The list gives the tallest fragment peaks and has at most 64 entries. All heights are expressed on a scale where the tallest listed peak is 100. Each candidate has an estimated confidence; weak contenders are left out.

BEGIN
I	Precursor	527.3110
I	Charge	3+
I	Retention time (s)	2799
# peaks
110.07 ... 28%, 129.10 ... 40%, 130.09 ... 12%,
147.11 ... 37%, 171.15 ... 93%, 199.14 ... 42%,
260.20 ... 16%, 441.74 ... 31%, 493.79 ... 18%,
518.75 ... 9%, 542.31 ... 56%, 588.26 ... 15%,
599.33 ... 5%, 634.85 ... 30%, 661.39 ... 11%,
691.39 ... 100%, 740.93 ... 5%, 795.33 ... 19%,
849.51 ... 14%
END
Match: VVLANPHGLHARPAK (0.99)
Mods: none | Molecular formula: C71H118N24O17 | Theoretical neutral mass: 1578.9107 Da | Precursor error: +0.3 ppm | Matched intensity: 83% | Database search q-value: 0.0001 | Protein match: phosphoenolpyruvate--protein phosphotransferase (fruB, Q88PQ5) | Position in protein: 287-301 | Organism: Pseudomonas putida | Neutral mass: 1578.911 Da
Fragment matches: 147.11 [y1 +K], 849.51 [y8], 493.79 [y9^2+ +H], 542.31 [y10^2+ +P], 599.33 [y11^2+ +N], 634.85 [y12^2+ +A], 691.39 [y13^2+ +L], 740.93 [y14^2+ +V], 199.14 [b2 +VV], 129.10 [y1-18], 130.09 [y1-17], 171.15 [a2], 110.07 [immonium H]

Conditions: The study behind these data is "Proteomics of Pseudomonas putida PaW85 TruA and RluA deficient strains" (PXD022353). Origin (species): Pseudomonas putida KT2440. The sample: strain: PaW85 (KT2440 isogenic); material: whole cells; genotype: truA deletion; medium: M9 glucose + casamino acids; time: mid-log phase. Proteins were digested with trypsin. Acquired on LTQ Orbitrap XL.